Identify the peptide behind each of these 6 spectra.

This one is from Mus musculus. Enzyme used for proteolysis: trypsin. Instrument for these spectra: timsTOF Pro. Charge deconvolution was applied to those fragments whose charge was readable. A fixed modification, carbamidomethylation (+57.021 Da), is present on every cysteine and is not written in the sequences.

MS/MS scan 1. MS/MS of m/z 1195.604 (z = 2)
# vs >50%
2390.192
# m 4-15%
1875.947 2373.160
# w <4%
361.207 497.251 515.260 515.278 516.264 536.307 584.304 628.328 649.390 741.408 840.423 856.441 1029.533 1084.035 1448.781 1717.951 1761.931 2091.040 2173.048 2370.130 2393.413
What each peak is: 2390.192 = precursor, 1875.947 = y17, 840.423 = b7, 2091.040 = y19, 536.307 = y4, 649.390 = y5, 515.260 = b4, 497.251 = b4-H2O
Ranking:
1. WLSQPLDGAENCSVLALELFK (90%)

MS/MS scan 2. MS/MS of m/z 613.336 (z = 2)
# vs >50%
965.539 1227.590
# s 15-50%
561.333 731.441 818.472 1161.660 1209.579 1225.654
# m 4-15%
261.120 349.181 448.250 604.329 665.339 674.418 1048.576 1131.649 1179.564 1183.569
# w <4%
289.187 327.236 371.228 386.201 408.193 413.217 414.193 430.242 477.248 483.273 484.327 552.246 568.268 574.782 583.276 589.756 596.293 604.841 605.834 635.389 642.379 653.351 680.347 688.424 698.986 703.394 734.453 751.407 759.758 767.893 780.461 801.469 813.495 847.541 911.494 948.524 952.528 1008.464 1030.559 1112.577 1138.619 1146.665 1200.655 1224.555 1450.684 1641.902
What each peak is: 965.539 = y9, 818.472 = y8, 731.441 = y7, 561.333 = y5, 1225.654 = precursor, 1048.576 = y10-CH4SO, 448.250 = y4, 349.181 = y3, 674.418 = y6, 665.339 = b6, 604.329 = precursor-H2O^2, 1112.577 = y10, 408.193 = b3, 483.273 = y9^2, 552.246 = b5, 430.242 = y4-H2O, 371.228 = internal SGLL
Ranking:
1. LM(ox)FSGLLVSSR (99%)

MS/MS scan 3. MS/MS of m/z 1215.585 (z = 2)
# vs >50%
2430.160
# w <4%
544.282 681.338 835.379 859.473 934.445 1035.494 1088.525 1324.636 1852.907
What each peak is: 2430.160 = precursor, 835.379 = b6, 1324.636 = y12, 934.445 = b7, 1852.907 = y17, 1035.494 = b8, 544.282 = y5, 1088.525 = b9-H2O, 681.338 = y6
Ranking:
1. VWYEWAVTAPVCSSIHNPTGR (90%)

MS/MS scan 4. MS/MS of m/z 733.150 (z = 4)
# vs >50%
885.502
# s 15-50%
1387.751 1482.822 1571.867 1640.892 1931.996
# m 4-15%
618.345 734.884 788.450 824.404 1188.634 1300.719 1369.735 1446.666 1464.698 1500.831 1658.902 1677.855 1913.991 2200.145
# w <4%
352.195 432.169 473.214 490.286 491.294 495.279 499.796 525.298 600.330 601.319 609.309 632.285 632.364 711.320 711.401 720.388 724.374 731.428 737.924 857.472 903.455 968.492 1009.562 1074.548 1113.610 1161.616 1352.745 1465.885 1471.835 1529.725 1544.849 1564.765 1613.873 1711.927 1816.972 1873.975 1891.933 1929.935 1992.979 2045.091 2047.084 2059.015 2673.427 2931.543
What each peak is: 885.502 = y8, 1931.996 = b18, 1640.892 = b15-H2O, 1571.867 = b14, 1482.822 = b13-H2O, 1387.751 = b12, 788.450 = y7, 1658.902 = b15, 1369.735 = b12-H2O, 1500.831 = b13, 1300.719 = b11, 1913.991 = b18-H2O, 824.404 = b7, 618.345 = y5, 1074.548 = b9, 1711.927 = b16-H2O, 711.320 = b6, 731.428 = y6, 1113.610 = y10, 601.319 = y5-NH3, 473.214 = internal ICQA, 600.330 = y5-H2O, 1816.972 = b17, 499.796 = y9^2, 2045.091 = b19, 352.195 = b3, 490.286 = y4
Ranking:
1. THICQALLHLLSLASASDLPGIQETLK (99%)

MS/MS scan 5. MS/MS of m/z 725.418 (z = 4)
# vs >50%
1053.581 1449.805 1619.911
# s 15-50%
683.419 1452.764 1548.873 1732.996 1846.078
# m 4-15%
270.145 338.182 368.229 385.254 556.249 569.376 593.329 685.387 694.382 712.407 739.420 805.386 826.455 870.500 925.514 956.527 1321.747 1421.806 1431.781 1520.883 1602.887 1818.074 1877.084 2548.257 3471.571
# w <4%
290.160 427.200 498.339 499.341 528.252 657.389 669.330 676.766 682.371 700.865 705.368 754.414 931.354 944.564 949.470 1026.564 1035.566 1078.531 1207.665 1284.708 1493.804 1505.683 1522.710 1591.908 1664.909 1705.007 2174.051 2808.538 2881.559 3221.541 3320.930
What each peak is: 1449.805 = b13, 1619.911 = b15, 1053.581 = y9, 1732.996 = b16, 1548.873 = b14, 1846.078 = b17, 683.419 = y6, 956.527 = y8, 385.254 = y3, 1321.747 = b12, 1520.883 = a14, 1421.806 = a13, 556.249 = internal PSWNA, 1818.074 = a17, 1602.887 = b15-NH3, 569.376 = y5, 739.420 = b20^3, 338.182 = b3, 368.229 = y3-NH3, 1705.007 = a16, 1591.908 = a15, 669.330 = internal PSWNAI, 498.339 = y4, 1035.566 = y9-H2O
Ranking:
1. HSIPLAHVRPVNQVALLPSWNAIPIR (90%)

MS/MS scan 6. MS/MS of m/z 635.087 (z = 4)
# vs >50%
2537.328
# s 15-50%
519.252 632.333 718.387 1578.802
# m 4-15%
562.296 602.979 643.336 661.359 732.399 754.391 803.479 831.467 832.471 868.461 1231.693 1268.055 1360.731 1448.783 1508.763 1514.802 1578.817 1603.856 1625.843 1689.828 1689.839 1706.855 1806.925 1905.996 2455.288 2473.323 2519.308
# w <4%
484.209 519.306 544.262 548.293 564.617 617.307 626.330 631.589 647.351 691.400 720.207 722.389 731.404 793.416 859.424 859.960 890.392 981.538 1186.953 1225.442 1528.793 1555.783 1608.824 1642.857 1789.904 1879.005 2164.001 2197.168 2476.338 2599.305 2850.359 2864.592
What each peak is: 2537.328 = precursor, 718.387 = b6, 1578.802 = y13, 632.333 = y5, 519.252 = y4, 1689.839 = y14-NH3, 1231.693 = y10, 1905.996 = b16, 1806.925 = b15, 1706.855 = y14, 1514.802 = y13-CH4SO, 868.461 = y7, 1360.731 = y11, 803.479 = a7, 562.296 = b4, 661.359 = b5, 831.467 = b7, 602.979 = b15^3, 754.391 = y12^2, 1789.904 = b15-NH3, 1642.857 = y14-CH4SO, 981.538 = y8, 731.404 = y6, 722.389 = y12-CH4SO^2, 626.330 = y16^3
Ranking:
1. YRLEVGIQAM(ox)EHLIHVLQTDR (99%)